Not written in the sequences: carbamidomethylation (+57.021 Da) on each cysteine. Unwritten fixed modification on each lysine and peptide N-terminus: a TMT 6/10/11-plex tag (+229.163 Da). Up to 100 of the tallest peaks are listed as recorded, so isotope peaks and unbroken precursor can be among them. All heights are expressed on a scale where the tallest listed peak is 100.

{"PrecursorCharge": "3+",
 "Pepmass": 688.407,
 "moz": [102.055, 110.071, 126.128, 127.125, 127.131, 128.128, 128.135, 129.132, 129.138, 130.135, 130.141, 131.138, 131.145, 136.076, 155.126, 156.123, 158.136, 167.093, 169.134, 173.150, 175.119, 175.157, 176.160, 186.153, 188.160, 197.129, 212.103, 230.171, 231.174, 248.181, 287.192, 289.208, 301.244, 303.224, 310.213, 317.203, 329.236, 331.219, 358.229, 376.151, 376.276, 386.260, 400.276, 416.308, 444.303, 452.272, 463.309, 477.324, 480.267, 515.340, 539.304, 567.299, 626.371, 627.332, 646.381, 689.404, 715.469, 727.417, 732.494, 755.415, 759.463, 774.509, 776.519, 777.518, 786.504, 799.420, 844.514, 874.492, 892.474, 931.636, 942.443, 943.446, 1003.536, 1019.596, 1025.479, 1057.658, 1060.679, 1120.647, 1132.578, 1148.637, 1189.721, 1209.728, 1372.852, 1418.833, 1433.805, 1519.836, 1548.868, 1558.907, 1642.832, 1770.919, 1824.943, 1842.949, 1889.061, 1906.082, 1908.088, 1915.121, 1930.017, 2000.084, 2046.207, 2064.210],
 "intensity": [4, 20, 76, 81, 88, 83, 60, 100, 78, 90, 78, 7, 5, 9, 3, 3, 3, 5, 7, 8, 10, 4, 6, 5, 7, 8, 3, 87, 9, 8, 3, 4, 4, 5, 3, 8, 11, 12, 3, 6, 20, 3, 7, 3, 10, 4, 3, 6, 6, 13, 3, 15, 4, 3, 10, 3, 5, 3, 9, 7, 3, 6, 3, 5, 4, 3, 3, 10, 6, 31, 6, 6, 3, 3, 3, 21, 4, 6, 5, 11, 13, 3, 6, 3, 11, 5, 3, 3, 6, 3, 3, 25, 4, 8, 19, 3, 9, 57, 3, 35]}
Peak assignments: 376.276 (y1), 477.324 (y2), 931.636 (y4), 1060.679 (y5), 1189.721 (y6), 1548.868 (y9), 331.219 (b1), 444.303 (b2), 515.340 (b3), 646.381 (b4), 759.463 (b5), 874.492 (b6), 1003.536 (b7), 1132.578 (b8), 303.224 (a1), 416.308 (a2), 102.055 (imm(E)), 230.171 (whole tag), 126.128 (reporter ion), 127.125 (reporter ion), 127.131 (reporter ion), 128.128 (reporter ion), 128.135 (reporter ion), 129.132 (reporter ion), 129.138 (reporter ion), 130.135 (reporter ion), 130.141 (reporter ion), 131.138 (reporter ion), 131.145 (reporter ion), 231.174 (whole tag iso1)
Peptide matches:
- TLAMLDEEPKTK [99%]
Theoretical neutral mass: 2062.1953 Da; Intensity explained: 66%; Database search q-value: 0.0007; Protein match: Replication factor C subunit 1 (RFC1, P35251); Residues: 228-239; Species: Homo sapiens; Measured neutral mass: 2062.199 Da; Order taken from the database: P9-K10

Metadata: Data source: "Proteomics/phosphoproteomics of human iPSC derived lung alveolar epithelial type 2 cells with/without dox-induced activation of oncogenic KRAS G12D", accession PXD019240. The sample under study is from Homo sapiens. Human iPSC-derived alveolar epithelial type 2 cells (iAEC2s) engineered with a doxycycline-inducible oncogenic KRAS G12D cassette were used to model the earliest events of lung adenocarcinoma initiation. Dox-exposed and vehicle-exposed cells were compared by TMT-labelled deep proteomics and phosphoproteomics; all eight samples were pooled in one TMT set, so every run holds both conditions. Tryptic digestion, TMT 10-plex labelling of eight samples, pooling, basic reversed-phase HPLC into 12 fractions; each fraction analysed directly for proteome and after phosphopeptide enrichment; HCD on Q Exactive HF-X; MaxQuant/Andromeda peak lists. Recorded for this sample: strain: iPSC line with NKX2-1 GFP and SFTPC tdTomato reporters; material: iPSC-derived alveolar epithelial type 2 cells; genotype: doxycycline-inducible KRAS G12D in AAVS1; extract: whole proteome; tmt mix: doxycycline vs vehicle. Protein digestion was performed with trypsin. MS used: Q Exactive HF-X. The peak lists were processed by MaxQuant, which moves fragments of known charge to their 1+ m/z.